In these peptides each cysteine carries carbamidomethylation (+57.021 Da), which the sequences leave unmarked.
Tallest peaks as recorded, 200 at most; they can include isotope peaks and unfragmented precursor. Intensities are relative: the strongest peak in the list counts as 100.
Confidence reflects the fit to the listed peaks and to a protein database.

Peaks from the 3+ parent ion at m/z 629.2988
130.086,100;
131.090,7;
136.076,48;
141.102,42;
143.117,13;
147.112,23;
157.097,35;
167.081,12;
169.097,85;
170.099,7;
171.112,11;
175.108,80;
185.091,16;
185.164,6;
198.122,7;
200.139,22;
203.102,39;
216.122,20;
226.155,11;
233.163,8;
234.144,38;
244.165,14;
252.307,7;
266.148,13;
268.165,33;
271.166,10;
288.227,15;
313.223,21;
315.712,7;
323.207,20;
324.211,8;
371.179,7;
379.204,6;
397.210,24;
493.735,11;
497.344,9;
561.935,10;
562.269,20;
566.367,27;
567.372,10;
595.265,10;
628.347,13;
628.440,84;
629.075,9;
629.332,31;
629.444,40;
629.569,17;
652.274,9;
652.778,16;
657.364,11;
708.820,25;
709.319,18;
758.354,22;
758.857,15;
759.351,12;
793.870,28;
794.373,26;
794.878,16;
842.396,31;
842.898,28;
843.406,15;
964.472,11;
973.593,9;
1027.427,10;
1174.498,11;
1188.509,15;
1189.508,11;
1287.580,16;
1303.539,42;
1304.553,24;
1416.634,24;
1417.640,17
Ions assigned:
y1-NH3: 130.09
PA internal: 169.10
a2: 175.11
immonium Y: 136.08
y11: 1303.54
PA-CO internal: 141.10
b2: 203.10
y2: 234.14
PAV internal: 268.17
y15²⁺: 842.40
y14²⁺: 793.87
y15²⁺ 13C: 842.90
y14²⁺ 13C: 794.37
y12²⁺: 708.82
y11 13C: 1304.55
y12: 1416.63
y3: 397.21
y1: 147.11
y13²⁺: 758.35
y12²⁺ 13C: 709.32
y12 13C: 1417.64
y14²⁺ 13C2: 794.88
b2-H2O: 185.09
y10: 1188.51
y15²⁺ 13C2: 843.41
y13²⁺ 13C: 758.86
AV-CO internal: 143.12
y5: 657.36
AV internal: 171.11
y10 13C: 1189.51
y8: 964.47
y15³⁺: 561.94
y11²⁺: 652.27
PA internal 13C: 170.10
y1-NH3 13C: 131.09
y3-H2O: 379.20
Sequence: TTPAVLDSDGSYFLYSK, carrying a sodium ion in place of a proton (+21.982 Da) at an undetermined site (very likely, 90%)
Neutral mass: 1884.875 Da

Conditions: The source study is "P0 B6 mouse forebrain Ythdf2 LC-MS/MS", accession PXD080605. Recorded for this sample: organism: Mus musculus; strain: C57BL/6; material: forebrain; time: postnatal day 0; genotype: wild type; treatment: IgG control pull-down; extract: co-immunoprecipitation, in-gel digest. Digestion enzyme: trypsin. Measured on Q Exactive Plus (HCD).